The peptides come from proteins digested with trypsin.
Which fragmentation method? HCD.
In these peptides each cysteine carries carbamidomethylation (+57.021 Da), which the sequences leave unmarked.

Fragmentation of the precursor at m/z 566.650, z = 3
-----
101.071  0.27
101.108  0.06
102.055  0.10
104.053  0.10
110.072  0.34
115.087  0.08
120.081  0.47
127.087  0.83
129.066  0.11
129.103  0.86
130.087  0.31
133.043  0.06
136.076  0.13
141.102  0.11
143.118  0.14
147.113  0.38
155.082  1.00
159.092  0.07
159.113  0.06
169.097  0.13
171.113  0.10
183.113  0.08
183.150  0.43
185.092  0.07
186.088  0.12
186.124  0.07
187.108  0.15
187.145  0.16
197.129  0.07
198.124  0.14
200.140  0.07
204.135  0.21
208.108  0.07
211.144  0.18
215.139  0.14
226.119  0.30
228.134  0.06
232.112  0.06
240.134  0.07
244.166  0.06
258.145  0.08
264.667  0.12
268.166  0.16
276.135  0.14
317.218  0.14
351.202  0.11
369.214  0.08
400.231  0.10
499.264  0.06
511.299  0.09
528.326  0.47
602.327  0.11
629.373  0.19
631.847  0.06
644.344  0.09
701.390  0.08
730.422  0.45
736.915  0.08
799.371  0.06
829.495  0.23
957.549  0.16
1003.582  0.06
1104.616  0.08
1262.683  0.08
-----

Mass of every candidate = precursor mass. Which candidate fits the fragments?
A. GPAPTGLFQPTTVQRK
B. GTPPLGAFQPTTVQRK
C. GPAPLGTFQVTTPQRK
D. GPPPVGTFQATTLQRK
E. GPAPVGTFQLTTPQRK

Choice C (GPAPLGTFQVTTPQRK).

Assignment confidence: almost certain
Assignments:
147.11: y1
528.33: y4
264.67: y4++
629.37: y5
730.42: y6
829.50: y7
957.55: y8
1104.62: y9
1262.68: y11
631.85: y11++
736.92: y13++
155.08: b2
226.12: b3
129.10: y1-H2O
130.09: y1-NH3
511.30: y4-NH3
208.11: b3-H2O
127.09: a2
198.12: a3
141.10: internal PA-CO
143.12: internal LG-CO
169.10: internal PA
171.11: internal LG
183.15: internal PL-CO
200.14: internal QV-CO
211.14: internal PL
228.13: internal QV
268.17: internal PLG
276.14: internal FQ
369.21: internal PLGT
644.34: internal PLGTFQ
101.07: imm. Q
101.11: imm. K
120.08: imm. F